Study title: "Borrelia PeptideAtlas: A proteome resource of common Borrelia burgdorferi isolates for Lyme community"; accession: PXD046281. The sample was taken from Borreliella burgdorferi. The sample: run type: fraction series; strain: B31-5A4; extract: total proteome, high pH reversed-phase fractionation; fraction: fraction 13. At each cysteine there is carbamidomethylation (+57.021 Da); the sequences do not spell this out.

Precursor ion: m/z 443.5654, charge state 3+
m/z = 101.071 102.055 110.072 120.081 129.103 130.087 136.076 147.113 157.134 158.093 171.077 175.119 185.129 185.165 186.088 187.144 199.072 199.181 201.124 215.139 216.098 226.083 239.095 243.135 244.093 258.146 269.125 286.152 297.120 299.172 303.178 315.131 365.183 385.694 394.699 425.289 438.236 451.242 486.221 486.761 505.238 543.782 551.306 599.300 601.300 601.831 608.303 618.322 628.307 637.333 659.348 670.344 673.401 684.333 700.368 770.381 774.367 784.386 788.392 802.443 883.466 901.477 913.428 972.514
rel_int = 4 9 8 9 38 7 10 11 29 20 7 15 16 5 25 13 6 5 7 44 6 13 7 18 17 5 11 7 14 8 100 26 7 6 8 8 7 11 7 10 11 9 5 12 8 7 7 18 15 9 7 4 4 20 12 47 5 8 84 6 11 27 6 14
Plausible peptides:
1) IAN(+0.98)QIELHFKN(+0.98) - 70%
2) IANQ(+0.98)IELHFKN(+0.98) - 25%
Too few site-determining ions to place the modification firmly.
Precursor neutral mass: 1327.674 Da
Fragment annotation for the leading candidate: [(101.071, "immonium Q"), (102.055, "immonium E"), (110.072, "immonium H"), (120.081, "immonium F"), (157.134, "a2"), (185.129, "b2"), (315.131, "internal AN(+0.98)Q"), (385.694, "y6-H2O^2"), (394.699, "y6^2"), (451.242, "y7^2"), (486.221, "internal N(+0.98)QIE"), (599.300, "y10-H2O^2"), (608.303, "y10^2"), (659.348, "y5"), (670.344, "b6"), (770.381, "y6-H2O"), (788.392, "y6"), (883.466, "y7-H2O"), (901.477, "y7")]